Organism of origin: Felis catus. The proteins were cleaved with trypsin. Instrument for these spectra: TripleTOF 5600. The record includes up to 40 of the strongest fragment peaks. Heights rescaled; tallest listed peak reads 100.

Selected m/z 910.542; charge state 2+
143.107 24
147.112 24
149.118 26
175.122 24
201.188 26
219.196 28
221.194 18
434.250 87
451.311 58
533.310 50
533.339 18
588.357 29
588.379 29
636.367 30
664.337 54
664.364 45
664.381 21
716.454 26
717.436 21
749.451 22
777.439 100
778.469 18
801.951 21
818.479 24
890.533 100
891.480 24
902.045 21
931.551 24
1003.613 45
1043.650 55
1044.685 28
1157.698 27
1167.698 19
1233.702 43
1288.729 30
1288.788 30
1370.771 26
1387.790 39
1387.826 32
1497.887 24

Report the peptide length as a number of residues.
The peptide is 11 residues long.

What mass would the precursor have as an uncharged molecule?
Mass (neutral) 1819.069 Da, computed as (m/z − 1.00728) × 2.

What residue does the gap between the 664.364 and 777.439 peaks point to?
Difference 113.075, in line with leucine or isoleucine (L/I) (residue mass 113.084).

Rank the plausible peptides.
{"(+304.21)-EVMILITGAHK(+304.21)": "99%"}

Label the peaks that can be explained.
[(434.250, "b1"), (451.311, "y1"), (588.379, "y2"), (636.367, "a3"), (664.364, "b3"), (749.451, "a4"), (777.439, "b4"), (890.533, "b5"), (902.045, "precursor-NH3²⁺"), (1003.613, "b6"), (1043.650, "y7")]